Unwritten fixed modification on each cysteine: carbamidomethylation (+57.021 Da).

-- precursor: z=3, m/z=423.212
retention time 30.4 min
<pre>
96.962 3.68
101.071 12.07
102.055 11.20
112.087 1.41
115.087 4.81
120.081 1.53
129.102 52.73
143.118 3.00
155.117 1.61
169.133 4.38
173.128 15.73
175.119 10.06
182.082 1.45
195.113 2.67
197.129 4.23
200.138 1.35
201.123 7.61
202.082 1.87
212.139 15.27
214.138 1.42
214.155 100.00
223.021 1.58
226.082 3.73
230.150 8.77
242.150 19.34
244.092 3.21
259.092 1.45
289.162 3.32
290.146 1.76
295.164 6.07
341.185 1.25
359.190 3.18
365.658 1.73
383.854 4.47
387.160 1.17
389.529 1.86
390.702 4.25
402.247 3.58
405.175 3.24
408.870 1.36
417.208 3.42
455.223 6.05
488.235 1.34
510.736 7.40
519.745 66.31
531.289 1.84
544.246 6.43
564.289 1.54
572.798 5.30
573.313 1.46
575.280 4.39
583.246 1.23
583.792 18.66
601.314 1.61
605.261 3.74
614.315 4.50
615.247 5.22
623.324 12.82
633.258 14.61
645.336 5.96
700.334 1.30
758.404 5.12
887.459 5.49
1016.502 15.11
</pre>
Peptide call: unidentified
Measured neutral mass: 1266.614 Da

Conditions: Origin (species): Homo sapiens. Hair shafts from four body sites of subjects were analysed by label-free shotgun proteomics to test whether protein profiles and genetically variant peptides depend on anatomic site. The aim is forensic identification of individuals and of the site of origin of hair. Protease for the digest: trypsin. Instrument used: Q Exactive. Fragmentation used: HCD.